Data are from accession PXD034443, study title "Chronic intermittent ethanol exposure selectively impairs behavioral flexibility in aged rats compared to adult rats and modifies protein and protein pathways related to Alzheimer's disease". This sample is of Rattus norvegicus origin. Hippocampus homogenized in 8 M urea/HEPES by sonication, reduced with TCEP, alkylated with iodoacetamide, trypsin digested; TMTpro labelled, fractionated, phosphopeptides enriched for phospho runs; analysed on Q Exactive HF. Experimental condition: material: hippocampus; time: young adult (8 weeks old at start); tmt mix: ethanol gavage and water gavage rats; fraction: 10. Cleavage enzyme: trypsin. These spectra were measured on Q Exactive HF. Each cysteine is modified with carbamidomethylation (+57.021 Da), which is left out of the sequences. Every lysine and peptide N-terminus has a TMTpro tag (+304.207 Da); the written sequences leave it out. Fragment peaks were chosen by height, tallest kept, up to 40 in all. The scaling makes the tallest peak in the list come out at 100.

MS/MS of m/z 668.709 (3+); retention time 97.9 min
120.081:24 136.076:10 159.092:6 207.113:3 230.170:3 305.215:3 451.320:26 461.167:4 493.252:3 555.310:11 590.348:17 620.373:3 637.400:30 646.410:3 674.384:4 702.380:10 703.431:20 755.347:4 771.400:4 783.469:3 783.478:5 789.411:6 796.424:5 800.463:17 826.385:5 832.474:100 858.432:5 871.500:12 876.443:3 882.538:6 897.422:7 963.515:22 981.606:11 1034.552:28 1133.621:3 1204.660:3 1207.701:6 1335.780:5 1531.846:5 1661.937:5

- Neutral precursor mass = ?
  Evaluating 3 × (m/z − 1.00728) gives 2003.105 Da.

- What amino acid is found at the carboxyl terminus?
  K = lysine.

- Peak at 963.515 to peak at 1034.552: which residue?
  With a residue mass of 71.037, alanine (A) matches the gap of 71.037.

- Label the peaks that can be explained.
  y1 451.320
y2 637.400
y3 800.463
y4 871.500
b3 590.348
b4 703.431
b5 832.474
b6 963.515
b7 1034.552
b8 1133.621
b9 1204.660
y2-NH3 620.373
imm. Y 136.076
imm. W 159.092
intact tag 305.215

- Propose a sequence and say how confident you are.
  GLDLEMAVAYWK
Assignment confidence: 99%